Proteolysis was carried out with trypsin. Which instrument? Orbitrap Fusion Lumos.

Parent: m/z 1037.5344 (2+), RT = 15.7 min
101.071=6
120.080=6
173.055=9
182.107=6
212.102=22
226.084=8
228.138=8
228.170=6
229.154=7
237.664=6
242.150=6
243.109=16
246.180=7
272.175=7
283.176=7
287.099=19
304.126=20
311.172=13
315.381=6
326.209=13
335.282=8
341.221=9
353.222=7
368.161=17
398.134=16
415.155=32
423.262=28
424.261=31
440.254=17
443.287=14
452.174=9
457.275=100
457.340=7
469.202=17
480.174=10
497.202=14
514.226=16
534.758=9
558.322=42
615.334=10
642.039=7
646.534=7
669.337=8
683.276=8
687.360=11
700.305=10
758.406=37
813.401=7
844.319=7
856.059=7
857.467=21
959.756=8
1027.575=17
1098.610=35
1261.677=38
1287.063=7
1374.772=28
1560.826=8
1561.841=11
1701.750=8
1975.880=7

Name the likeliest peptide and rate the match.
DGNQVWLYAGIVAETPNVK - confident, 99%

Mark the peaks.
246.180 = y(2) +VK | 457.275 = y(4) +PN | 558.322 = y(5) +T | 687.360 = y(6) +E | 758.406 = y(7) +A | 857.467 = y(8) +V | 1027.575 = y(10) +GI | 1098.610 = y(11) +A | 1261.677 = y(12) +Y | 1374.772 = y(13) +L | 1560.826 = y(14) +W | 173.055 = b(2) +DG | 287.099 = b(3) +N | 415.155 = b(4) +Q | 514.226 = b(5) +V | 700.305 = b(6) +W | 813.401 = b(7) +L | 228.170 = y(2)-H2O | 229.154 = y(2)-NH3 | 440.254 = y(4)-NH3 | 398.134 = b(4)-NH3 | 497.202 = b(5)-NH3 | 683.276 = b(6)-NH3 | 212.102 = int PN | 242.150 = int AGI | 243.109 = int NQ | 311.172 = int PNV | 101.071 = immonium Q | 1561.841 = y(14)+i

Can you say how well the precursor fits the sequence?
The m/z should be 1037.5338 in theory, so the error is +0.6 ppm.